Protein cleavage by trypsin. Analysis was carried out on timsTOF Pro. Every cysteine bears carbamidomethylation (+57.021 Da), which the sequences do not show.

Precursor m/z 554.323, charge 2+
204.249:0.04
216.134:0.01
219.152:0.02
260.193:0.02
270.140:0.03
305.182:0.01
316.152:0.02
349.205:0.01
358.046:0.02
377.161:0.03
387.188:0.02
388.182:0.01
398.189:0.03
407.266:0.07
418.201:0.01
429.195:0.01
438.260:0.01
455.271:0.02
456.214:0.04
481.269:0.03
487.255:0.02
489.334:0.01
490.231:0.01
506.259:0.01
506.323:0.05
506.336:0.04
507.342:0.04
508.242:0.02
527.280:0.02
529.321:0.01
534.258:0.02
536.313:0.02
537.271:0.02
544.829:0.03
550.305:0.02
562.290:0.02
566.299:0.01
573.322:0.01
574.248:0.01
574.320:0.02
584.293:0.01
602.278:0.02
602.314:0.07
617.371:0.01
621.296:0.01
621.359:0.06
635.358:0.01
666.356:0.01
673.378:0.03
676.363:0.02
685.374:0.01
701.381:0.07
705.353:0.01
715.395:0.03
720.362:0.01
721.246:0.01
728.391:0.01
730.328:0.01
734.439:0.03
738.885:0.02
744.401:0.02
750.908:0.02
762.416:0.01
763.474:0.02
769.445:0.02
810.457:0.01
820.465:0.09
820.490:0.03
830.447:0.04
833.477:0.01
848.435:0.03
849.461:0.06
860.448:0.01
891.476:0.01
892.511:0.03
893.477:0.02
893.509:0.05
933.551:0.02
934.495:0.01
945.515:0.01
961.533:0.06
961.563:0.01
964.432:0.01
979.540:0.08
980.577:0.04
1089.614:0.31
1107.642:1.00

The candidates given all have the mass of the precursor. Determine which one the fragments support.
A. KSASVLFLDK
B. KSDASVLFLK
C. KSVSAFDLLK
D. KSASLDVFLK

The answer is D. b and y ions matched: 6 for A, 9 for B, 7 for C and 13 for D.

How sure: almost certain
Peak labels: 260.193 -> y2, 407.266 -> y3, 506.336 -> y4, 621.359 -> y5, 734.439 -> y6, 892.511 -> y8, 979.540 -> y9, 216.134 -> b2, 602.314 -> b6, 701.381 -> b7, 848.435 -> b8, 961.533 -> b9, 481.269 -> b9^2+, 270.140 -> b3-NH3, 584.293 -> b6-H2O, 830.447 -> b8-H2O, 574.320 -> a6, 1107.642 -> prec, 316.152 -> SLD internal, 387.188 -> ASLD internal